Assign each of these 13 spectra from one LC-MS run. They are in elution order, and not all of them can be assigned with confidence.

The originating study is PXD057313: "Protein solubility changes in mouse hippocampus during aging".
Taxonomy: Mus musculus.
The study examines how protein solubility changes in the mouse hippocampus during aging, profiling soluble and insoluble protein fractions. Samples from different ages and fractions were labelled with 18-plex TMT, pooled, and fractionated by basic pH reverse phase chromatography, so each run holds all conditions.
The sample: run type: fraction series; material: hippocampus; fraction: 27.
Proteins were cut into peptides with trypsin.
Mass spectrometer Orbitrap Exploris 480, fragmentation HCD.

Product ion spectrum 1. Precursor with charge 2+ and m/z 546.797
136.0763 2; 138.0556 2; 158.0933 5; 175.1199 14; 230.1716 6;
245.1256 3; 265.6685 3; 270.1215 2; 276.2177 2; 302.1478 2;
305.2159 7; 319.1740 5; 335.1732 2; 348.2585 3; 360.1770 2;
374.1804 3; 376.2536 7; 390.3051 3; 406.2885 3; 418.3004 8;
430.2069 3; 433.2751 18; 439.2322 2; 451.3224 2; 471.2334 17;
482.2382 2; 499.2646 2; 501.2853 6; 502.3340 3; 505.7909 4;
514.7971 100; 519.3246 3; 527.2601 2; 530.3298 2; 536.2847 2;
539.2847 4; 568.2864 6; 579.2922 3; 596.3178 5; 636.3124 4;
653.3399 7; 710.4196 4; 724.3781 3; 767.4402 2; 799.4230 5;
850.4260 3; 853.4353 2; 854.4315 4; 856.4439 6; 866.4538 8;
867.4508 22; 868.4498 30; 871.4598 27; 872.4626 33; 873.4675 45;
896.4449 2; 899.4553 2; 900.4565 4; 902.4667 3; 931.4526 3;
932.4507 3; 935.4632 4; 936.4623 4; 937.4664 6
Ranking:
- [+304.2071]-AGPPM[+15.9949]GSR	probable
Modifications: a TMTpro tag on the N-terminus and oxidation on M5 | Elemental formula: C39[13C]7H78N12[15N]2O14S | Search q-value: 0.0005
Matched peaks: 175.12: y1 +R, 319.17: y3 +GS, 376.25: b1 +[+304.2071]-A, 433.28: b2 +G, 530.33: b3 +P, 158.09: y1-NH3, 245.13: y2-NH3, 302.15: y3-NH3, 499.26: y5-CH4SO, 596.32: y6-CH4SO, 653.34: y7-CH4SO, 710.42: b5-CH4SO, 767.44: b6-CH4SO, 900.46: b7-H2O, 348.26: a1, 502.33: a3, 514.80: prec-CH4SO++, 305.22: cleaved tag

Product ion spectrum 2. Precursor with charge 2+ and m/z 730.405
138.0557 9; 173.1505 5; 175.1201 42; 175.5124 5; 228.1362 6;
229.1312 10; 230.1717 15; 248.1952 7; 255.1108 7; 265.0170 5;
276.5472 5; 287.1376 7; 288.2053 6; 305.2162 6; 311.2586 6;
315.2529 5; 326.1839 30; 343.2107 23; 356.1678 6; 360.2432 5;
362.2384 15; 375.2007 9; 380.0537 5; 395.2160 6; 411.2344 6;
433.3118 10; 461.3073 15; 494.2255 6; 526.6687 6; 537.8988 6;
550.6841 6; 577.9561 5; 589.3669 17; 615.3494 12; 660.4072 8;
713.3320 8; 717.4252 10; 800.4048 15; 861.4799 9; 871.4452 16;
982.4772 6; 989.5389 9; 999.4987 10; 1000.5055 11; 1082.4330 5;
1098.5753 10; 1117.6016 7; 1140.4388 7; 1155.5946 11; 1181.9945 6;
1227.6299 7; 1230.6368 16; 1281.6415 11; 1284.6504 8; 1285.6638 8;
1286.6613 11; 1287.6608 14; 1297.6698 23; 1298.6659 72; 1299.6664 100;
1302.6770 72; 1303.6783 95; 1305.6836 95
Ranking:
- [+304.2071]-GVQAGGSQQPAR	confident
Modifications: a TMTpro tag on the N-terminus | Elemental formula: C54[13C]7H103N19[15N]2O20 | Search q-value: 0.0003 | Organism: Mus musculus
Matched peaks: 175.12: y1 +R, 343.21: y3 +PA, 800.40: y8, 871.45: y9 +A, 999.50: y10 +Q, 1098.58: y11 +V, 362.24: b1 +[+304.2071]-G, 461.31: b2 +V, 589.37: b3 +Q, 660.41: b4 +A, 717.43: b5 +G, 861.48: b7 +GS, 989.54: b8 +Q, 1117.60: b9 +Q, 229.13: y2-NH3, 326.18: y3-NH3, 982.48: y10-NH3, 433.31: a2, 305.22: cleaved tag, 1000.51: y10 isotope

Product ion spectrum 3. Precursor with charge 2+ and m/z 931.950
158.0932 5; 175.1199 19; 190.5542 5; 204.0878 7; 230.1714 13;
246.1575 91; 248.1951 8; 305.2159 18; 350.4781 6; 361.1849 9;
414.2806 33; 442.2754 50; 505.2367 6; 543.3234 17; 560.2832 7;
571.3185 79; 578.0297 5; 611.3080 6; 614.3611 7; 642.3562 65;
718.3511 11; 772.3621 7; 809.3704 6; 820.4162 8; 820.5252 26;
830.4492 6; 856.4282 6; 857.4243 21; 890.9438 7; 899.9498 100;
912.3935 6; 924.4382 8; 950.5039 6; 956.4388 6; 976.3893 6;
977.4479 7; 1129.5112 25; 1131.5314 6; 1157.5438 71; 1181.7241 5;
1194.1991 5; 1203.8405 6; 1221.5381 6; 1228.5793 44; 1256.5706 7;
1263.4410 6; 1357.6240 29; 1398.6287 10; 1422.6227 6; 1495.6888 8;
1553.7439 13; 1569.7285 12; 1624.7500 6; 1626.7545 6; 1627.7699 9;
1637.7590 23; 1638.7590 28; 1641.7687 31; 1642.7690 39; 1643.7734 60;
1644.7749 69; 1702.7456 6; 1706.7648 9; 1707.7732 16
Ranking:
- [+304.2071]-HEAPM[+15.9949]QMASAQDAR	probable
- [+304.2071]-HEAPMQM[+15.9949]ASAQDAR	unlikely
The doubt is over which residue is modified.
Modifications: a TMTpro tag on the N-terminus and oxidation on M5 | Elemental formula: C69[13C]7H124N22[15N]2O26S2 | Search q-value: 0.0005 | Organism: Mus musculus
Matched peaks (best match): 175.12: y1 +R, 246.16: y2 +A, 361.18: y3 +D, 560.28: y5 +AQ, 718.35: y7 +AS, 977.45: y9 +QM, 1221.54: y11 +PM[+15.9949], 442.28: b1 +[+304.2071]-H, 571.32: b2 +E, 642.36: b3 +A, 809.37: b12++, 158.09: y1-NH3, 1157.54: y11-CH4SO, 1228.58: y12-CH4SO, 950.50: b6-CH4SO, 1357.62: b10-NH3, 1553.74: b12-CH4SO, 414.28: a1, 543.32: a2, 614.36: a3, 899.95: prec-CH4SO++, 305.22: cleaved tag

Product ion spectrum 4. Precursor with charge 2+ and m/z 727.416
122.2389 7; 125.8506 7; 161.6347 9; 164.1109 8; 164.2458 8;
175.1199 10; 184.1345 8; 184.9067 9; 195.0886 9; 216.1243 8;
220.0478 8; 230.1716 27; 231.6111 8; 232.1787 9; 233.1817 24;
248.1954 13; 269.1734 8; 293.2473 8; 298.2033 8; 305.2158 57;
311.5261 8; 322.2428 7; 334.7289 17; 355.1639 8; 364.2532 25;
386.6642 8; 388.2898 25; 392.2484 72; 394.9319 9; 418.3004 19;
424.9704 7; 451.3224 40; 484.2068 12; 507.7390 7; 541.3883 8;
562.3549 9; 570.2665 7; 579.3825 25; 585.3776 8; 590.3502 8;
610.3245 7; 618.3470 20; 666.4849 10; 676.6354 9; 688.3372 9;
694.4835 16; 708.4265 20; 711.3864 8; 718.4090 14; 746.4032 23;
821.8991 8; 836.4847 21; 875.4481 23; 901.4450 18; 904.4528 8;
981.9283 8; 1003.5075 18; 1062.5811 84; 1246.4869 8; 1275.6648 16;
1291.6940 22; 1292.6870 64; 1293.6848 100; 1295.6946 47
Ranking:
- [+304.2071]-SPEQEQK[+304.2071]	confident
Modifications: a TMTpro tag on the N-terminus and a TMTpro tag on K7 | Elemental formula: C50[13C]14H106N12[15N]4O21 | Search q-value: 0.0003 | Organism: Mus musculus
Matched peaks: 451.32: y1 +K[+304.2071], 579.38: y2 +Q, 708.43: y3 +E, 836.48: y4 +Q, 1062.58: y6 +PE, 392.25: b1 +[+304.2071]-S, 618.35: b3 +PE, 746.40: b4 +Q, 875.45: b5 +E, 1003.51: b6 +Q, 562.35: y2-NH3, 364.25: a1, 590.35: a3, 718.41: prec-H2O++, 355.16: int PEQ, 484.21: int PEQE, 305.22: cleaved tag

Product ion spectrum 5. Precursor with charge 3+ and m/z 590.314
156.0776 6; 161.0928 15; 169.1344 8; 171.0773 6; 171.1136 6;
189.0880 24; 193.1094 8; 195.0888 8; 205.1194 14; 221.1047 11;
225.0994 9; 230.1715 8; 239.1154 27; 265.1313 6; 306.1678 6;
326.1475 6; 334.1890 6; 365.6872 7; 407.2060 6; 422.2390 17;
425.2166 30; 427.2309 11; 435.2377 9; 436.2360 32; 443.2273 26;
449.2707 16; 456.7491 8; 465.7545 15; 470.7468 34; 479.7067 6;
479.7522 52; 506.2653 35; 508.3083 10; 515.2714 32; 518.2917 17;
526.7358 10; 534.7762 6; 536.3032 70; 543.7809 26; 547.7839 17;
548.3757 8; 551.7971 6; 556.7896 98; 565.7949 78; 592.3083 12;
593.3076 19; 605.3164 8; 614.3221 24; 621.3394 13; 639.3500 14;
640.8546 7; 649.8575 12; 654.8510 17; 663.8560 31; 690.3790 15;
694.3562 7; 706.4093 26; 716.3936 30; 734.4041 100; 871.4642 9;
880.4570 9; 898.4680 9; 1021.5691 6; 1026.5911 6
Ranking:
- [+304.2071]-GSSPTHSATPVHTSV	confident
Modifications: a TMTpro tag on the N-terminus | Elemental formula: C69[13C]7H122N20[15N]2O26 | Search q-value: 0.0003 | Organism: Mus musculus
Matched peaks: 205.12: y2 +SV, 306.17: y3 +T, 443.23: y4 +H, 639.35: y6 +PV, 898.47: y9 +SAT, 449.27: b2 +[+304.2071]-GS, 536.30: b3 +S, 734.40: b5 +PT, 871.46: b6 +H, 436.24: b6++, 479.75: b7++ +S, 515.27: b8++ +A, 565.79: b9++ +T, 614.32: b10++ +P, 663.86: b11++ +V, 425.22: y4-H2O, 621.34: y6-H2O, 880.46: y9-H2O, 518.29: b3-H2O, 716.39: b5-H2O, 427.23: b6-H2O++, 470.75: b7-H2O++, 506.27: b8-H2O++, 556.79: b9-H2O++, 605.32: b10-H2O++, 654.85: b11-H2O++, 508.31: a3, 706.41: a5, 161.09: int TS-CO, 171.08: int TS-H2O, 189.09: int TS, 221.10: int TH-H2O, 225.10: int HS, 239.12: int TH, 326.15: int THS, 334.19: int PVH, 435.24: int TPVH

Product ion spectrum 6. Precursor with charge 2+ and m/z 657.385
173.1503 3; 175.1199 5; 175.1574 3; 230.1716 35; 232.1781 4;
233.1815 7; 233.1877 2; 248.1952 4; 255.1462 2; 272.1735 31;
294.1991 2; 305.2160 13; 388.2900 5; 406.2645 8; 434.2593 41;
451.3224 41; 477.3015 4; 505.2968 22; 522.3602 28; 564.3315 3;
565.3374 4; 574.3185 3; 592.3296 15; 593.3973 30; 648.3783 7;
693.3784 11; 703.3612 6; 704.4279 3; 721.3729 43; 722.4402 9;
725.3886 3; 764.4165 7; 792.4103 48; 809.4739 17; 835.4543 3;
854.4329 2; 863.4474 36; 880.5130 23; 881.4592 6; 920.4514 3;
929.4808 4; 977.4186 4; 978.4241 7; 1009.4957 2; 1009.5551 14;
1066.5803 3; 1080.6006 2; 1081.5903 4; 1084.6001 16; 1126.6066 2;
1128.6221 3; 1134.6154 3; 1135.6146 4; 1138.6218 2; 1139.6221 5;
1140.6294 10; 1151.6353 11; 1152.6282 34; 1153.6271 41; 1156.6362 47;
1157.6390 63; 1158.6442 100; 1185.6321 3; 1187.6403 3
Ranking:
- [+304.2071]-EASEAAK[+304.2071]	confident
Modifications: a TMTpro tag on the N-terminus and a TMTpro tag on K7 | Elemental formula: C44[13C]14H98N10[15N]4O19 | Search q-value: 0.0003 | Organism: Mus musculus
Matched peaks: 451.32: y1 +K[+304.2071], 522.36: y2 +A, 593.40: y3 +A, 722.44: y4 +E, 809.47: y5 +S, 880.51: y6 +A, 434.26: b1 +[+304.2071]-E, 505.30: b2 +A, 592.33: b3 +S, 721.37: b4 +E, 792.41: b5 +A, 863.45: b6 +A, 704.43: y4-H2O, 574.32: b3-H2O, 703.36: b4-H2O, 406.26: a1, 477.30: a2, 564.33: a3, 693.38: a4, 764.42: a5, 835.45: a6, 648.38: prec-H2O++, 305.22: cleaved tag

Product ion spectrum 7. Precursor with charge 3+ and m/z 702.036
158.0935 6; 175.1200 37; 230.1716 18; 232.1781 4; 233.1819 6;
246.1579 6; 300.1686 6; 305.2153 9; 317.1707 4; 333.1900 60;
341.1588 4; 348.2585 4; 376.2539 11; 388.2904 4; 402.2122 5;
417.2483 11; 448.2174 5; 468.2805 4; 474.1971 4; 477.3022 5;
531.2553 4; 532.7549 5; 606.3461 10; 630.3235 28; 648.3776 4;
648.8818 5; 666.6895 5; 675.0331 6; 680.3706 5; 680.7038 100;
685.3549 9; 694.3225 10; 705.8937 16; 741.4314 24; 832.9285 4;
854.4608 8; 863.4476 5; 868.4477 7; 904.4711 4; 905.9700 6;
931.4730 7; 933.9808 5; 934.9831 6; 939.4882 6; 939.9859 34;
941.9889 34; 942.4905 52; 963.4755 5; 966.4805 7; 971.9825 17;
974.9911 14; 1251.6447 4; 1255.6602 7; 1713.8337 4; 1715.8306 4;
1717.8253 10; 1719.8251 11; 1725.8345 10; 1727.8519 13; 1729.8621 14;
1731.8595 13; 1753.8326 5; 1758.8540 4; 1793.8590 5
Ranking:
- [+304.2071]-ATEQEK[+304.2071]DVM[+15.9949]DSAR	confident
Modifications: a TMTpro tag on the N-terminus, a TMTpro tag on K6 and oxidation on M9 | Elemental formula: C74[13C]14H148N20[15N]4O32S | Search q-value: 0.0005 | Organism: Mus musculus
Matched peaks: 175.12: y1 +R, 246.16: y2 +A, 333.19: y3 +S, 448.22: y4 +D, 694.32: y6 +VM[+15.9949], 376.25: b1 +[+304.2071]-A, 477.30: b2 +T, 606.35: b3 +E, 863.45: b5 +QE, 648.38: b6++ +K[+304.2071], 705.89: b7++ +D, 158.09: y1-NH3, 531.26: y5-CH4SO, 630.32: y6-CH4SO, 348.26: a1, 680.70: prec-CH4SO+++, 305.22: cleaved tag, 648.88: b6++ isotope

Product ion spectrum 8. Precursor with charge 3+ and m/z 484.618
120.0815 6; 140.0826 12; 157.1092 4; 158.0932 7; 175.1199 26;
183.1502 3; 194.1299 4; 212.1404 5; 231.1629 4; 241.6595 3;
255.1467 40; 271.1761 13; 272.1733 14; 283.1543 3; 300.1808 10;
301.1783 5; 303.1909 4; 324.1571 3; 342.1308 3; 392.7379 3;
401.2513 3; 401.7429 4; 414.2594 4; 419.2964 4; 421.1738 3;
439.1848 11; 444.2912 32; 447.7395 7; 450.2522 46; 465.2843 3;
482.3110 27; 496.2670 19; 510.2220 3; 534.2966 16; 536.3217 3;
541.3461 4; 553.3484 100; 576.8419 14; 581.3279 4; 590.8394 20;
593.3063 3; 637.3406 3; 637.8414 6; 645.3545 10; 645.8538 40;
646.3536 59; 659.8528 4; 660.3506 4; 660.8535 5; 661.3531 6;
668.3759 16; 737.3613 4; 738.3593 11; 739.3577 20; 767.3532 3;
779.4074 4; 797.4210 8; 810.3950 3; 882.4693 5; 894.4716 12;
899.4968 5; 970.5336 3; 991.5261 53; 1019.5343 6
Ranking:
- [+304.2071]-RPPEDAPLPR	confident
Modifications: a TMTpro tag on the N-terminus | Elemental formula: C58[13C]7H107N17[15N]2O18 | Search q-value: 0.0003 | Organism: Mus musculus
Matched peaks: 175.12: y1 +R, 272.17: y2 +P, 482.31: y4 +PL, 241.66: y4++, 553.35: y5 +A, 668.38: y6 +D, 797.42: y7 +E, 894.47: y8 +P, 447.74: y8++, 991.53: y9 +P, 496.27: y9++, 231.16: b1++ +[+304.2071]-R, 392.74: b4++ +PPE, 899.50: b5 +D, 450.25: b5++, 970.53: b6 +A, 534.30: b7++ +P, 590.84: b8++ +L, 157.11: y1-H2O, 158.09: y1-NH3, 255.15: y2-NH3, 465.28: y4-NH3, 536.32: y5-NH3, 779.41: y7-H2O, 541.35: b2-NH3, 271.18: b2-NH3++, 882.47: b5-NH3, 324.16: int PPE, 342.13: int PED, 439.18: int PPED, 510.22: int PPEDA

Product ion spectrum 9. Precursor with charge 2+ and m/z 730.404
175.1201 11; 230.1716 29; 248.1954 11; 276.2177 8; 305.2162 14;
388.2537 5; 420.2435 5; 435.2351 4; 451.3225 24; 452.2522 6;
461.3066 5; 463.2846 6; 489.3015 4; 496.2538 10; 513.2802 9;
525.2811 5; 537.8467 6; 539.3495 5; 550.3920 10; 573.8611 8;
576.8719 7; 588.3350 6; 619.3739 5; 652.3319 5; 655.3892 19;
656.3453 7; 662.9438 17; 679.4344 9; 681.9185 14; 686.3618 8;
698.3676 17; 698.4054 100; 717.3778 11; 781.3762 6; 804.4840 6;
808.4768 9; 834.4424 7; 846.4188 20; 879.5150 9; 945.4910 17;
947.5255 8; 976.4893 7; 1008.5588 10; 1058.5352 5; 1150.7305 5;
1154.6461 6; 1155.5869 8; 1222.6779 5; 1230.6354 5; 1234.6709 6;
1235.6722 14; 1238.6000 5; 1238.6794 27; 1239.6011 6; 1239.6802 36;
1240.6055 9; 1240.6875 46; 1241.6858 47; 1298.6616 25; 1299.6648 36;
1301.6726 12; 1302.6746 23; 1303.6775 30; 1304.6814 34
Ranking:
- [+304.2071]-M[+15.9949]EAEEVK[+304.2071]	probable
Modifications: a TMTpro tag on the N-terminus, oxidation on M1 and a TMTpro tag on K7 | Elemental formula: C50[13C]14H108N10[15N]4O21S | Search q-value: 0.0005 | Organism: Mus musculus
Matched peaks: 451.32: y1 +K[+304.2071], 550.39: y2 +V, 679.43: y3 +E, 808.48: y4 +E, 879.52: y5 +A, 1008.56: y6 +E, 452.25: b1 +[+304.2071]-M[+15.9949], 652.33: b3 +EA, 781.38: b4 +E, 588.34: b3-CH4SO, 717.38: b4-CH4SO, 846.42: b5-CH4SO, 945.49: b6-CH4SO, 698.41: prec-CH4SO++, 305.22: cleaved tag

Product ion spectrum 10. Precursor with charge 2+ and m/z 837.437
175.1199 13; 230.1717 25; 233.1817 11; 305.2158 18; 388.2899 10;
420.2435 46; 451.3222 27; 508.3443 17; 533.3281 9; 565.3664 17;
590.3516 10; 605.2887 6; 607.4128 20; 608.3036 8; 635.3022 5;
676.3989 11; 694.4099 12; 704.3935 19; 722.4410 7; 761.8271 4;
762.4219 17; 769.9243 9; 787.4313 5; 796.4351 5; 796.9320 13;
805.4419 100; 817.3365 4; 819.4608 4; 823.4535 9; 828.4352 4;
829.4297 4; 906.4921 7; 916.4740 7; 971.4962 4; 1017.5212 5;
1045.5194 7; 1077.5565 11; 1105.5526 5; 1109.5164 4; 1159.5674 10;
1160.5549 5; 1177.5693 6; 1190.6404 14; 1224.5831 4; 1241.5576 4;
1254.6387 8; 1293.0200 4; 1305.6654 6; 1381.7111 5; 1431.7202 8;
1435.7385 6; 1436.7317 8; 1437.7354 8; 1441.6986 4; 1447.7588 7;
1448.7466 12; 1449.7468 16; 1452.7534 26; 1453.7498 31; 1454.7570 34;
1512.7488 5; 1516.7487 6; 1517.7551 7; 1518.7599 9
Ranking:
- [+304.2071]-DLGNM[+15.9949]EENK[+304.2071]	probable
Modifications: a TMTpro tag on the N-terminus, oxidation on M5 and a TMTpro tag on K9 | Elemental formula: C57[13C]14H118N14[15N]4O25S | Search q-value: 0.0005 | Organism: Mus musculus
Matched peaks: 451.32: y1 +K[+304.2071], 565.37: y2 +N, 694.41: y3 +E, 823.45: y4 +E, 1254.64: y8, 420.24: b1 +[+304.2071]-D, 533.33: b2 +L, 590.35: b3 +G, 704.39: b4 +N, 1109.52: b7 +M[+15.9949]EE, 676.40: y3-H2O, 805.44: y4-H2O, 906.49: y5-CH4SO, 1077.56: y7-CH4SO, 1190.64: y8-CH4SO, 787.43: b5-CH4SO, 916.47: b6-CH4SO, 1045.52: b7-CH4SO, 1159.57: b8-CH4SO, 828.44: prec-H2O++, 305.22: cleaved tag

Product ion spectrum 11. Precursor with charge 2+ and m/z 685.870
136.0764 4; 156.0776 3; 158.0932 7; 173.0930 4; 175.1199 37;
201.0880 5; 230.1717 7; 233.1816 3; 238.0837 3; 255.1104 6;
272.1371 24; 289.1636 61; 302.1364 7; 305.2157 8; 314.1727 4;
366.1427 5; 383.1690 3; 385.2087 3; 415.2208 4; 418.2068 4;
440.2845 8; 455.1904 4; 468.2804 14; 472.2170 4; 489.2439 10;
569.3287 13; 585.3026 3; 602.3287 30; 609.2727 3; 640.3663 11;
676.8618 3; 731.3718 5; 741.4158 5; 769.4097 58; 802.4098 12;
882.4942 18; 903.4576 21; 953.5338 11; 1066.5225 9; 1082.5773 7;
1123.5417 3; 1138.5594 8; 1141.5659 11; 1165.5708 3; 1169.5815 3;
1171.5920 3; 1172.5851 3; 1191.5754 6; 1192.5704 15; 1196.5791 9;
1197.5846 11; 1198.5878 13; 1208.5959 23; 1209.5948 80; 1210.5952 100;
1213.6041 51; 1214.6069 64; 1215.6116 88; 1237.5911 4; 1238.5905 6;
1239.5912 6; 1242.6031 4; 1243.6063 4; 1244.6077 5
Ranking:
- [+304.2071]-YTAEIAENR	confident
Modifications: a TMTpro tag on the N-terminus | Elemental formula: C53[13C]7H96N14[15N]2O20 | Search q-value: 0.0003 | Organism: Mus musculus
Matched peaks: 175.12: y1 +R, 289.16: y2 +N, 418.21: y3 +E, 489.24: y4 +A, 602.33: y5 +I, 731.37: y6 +E, 802.41: y7 +A, 903.46: y8 +T, 468.28: b1 +[+304.2071]-Y, 569.33: b2 +T, 640.37: b3 +A, 769.41: b4 +E, 882.49: b5 +I, 953.53: b6 +A, 1082.58: b7 +E, 158.09: y1-NH3, 272.14: y2-NH3, 472.22: y4-NH3, 585.30: y5-NH3, 440.28: a1, 741.42: a4, 676.86: prec-H2O++, 302.14: int TAE, 314.17: int AEI, 385.21: int AEIA, 415.22: int TAEI, 136.08: imm Y, 305.22: cleaved tag

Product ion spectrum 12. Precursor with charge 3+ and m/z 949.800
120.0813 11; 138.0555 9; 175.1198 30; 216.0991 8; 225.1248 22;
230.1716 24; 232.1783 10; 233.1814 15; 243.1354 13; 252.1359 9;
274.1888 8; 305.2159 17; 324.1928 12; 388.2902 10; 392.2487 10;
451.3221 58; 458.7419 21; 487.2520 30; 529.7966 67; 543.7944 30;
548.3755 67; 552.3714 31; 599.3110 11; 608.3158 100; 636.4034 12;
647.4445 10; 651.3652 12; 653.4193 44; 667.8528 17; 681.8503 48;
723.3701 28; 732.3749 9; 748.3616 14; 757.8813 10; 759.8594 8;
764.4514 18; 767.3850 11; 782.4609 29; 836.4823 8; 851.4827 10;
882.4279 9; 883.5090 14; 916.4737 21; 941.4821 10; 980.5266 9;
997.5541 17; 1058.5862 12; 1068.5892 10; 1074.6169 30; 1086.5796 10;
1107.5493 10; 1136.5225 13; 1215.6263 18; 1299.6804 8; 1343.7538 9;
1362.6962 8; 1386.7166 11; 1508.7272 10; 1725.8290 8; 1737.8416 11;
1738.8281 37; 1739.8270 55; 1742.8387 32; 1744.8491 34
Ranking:
- [+304.2071]-M[+15.9949]VSSEGSTESEHLEGMEAGQK[+304.2071]	possible
- [+304.2071]-MVSSEGSTESEHLEGM[+15.9949]EAGQK[+304.2071]	unlikely
The doubt is over which residue is modified.
Matched peaks (best match): 451.32: y1 +K[+304.2071], 636.40: y3 +GQ, 836.48: y5 +EA, 1386.72: y10-NH3, 757.88: y11-H2O++, 305.22: cleaved tag
Likely also present: [+304.2071]-STSALSTAESVGQSDR (2+, m/z 950.49): 175.12: y1, 651.37: b4, 748.36: y7, 764.45: b5, 851.48: b6, 1136.52: y11, 1508.73: y15

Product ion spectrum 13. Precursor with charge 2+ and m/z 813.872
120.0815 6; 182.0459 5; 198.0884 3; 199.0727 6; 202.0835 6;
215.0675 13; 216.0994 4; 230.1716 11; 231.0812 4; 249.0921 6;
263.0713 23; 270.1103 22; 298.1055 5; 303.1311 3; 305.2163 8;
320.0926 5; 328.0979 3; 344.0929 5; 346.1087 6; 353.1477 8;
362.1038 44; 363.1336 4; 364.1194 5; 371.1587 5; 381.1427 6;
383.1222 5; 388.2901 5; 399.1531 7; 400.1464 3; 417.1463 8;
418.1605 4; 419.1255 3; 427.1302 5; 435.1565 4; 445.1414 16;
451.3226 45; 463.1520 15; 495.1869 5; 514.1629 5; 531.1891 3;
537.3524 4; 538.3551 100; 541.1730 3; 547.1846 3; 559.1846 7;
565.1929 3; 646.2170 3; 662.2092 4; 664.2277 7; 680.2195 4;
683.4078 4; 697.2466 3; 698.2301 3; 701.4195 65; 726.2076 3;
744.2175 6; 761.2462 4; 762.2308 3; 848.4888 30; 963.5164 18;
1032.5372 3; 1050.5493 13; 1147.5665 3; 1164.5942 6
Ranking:
- [+42.0106]-GDM[+15.9949]TNSDFYSK[+304.2071]	confident
Modifications: acetylation on the N-terminus, oxidation on M3 and a TMTpro tag on K11 | Elemental formula: C63[13C]7H104N14[15N]2O26S | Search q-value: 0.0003 | Organism: Mus musculus
Matched peaks: 451.32: y1 +K[+304.2071], 538.36: y2 +S, 701.42: y3 +Y, 848.49: y4 +F, 963.52: y5 +D, 1050.55: y6 +S, 1164.59: y7 +N, 215.07: b2 +[+42.0106]-GD, 362.10: b3 +M[+15.9949], 463.15: b4 +T, 664.23: b6 +NS, 683.41: y3-H2O, 1032.54: y6-H2O, 1147.57: y7-NH3, 298.11: b3-CH4SO, 344.09: b3-H2O, 399.15: b4-CH4SO, 445.14: b4-H2O, 559.18: b5-H2O, 646.22: b6-H2O, 761.25: b7-H2O, 762.23: b7-NH3, 435.16: a4, 198.09: int TN-H2O, 202.08: int NS, 216.10: int TN, 231.08: int M[+15.9949]T-H2O, 249.09: int M[+15.9949]T, 263.07: int DM[+15.9949], 303.13: int TNS, 346.11: int DM[+15.9949]T-H2O, 363.13: int M[+15.9949]TN, 364.12: int DM[+15.9949]T, 418.16: int TNSD, 120.08: imm F, 305.22: cleaved tag